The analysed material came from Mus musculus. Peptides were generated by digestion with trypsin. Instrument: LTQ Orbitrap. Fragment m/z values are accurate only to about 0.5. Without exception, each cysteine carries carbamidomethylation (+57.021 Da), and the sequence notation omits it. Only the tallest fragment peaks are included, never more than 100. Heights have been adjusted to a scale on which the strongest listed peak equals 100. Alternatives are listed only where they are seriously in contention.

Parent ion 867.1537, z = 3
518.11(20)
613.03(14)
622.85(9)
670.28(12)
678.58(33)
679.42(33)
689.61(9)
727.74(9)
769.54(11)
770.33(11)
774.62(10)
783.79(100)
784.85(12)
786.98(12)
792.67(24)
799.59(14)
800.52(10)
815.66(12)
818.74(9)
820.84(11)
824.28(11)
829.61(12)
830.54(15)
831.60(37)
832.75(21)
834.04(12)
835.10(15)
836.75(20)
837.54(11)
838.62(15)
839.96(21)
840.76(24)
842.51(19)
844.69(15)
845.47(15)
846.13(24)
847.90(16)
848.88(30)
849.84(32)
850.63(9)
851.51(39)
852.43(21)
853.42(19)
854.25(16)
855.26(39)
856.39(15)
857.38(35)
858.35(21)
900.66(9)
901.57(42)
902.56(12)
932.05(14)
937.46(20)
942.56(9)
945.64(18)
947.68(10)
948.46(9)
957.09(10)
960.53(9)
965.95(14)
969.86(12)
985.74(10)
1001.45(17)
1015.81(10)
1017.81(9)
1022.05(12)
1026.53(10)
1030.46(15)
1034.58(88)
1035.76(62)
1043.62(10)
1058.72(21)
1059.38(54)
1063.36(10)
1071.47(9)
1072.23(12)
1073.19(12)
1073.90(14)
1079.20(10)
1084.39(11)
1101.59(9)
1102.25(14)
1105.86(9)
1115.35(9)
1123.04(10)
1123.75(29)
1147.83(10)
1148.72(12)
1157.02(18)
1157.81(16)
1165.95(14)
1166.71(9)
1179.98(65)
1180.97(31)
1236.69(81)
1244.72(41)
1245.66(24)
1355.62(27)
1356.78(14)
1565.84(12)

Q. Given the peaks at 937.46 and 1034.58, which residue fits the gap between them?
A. gap=97.12; residue=proline (P); residue mass=97.05

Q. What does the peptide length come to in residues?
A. 23 residues in total.

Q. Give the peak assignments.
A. y11 2+ at 622.85; b12 2+ at 678.58; y12 2+ at 679.42; y6 at 689.61; b14 2+ at 783.79; y15 2+ at 857.38; y8 at 937.46; y9 at 1034.58; y9 isotope at 1035.76; y19 2+ at 1058.72; y20 2+ at 1123.04; y10 or b21-H2O 2+ at 1147.83; y21 2+ at 1179.98; y11 at 1244.72; y11 isotope at 1245.66; b12 at 1355.62; b12 isotope at 1356.78; b14 at 1565.84

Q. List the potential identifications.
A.
1) KLLEGEESRISLPLPTFSSLNLR: 0.99

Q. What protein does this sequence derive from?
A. Vimentin (Vim, P20152), residues 402 to 424.

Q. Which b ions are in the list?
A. b12 and b14.

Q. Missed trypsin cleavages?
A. 2 missed: after K1 and R9.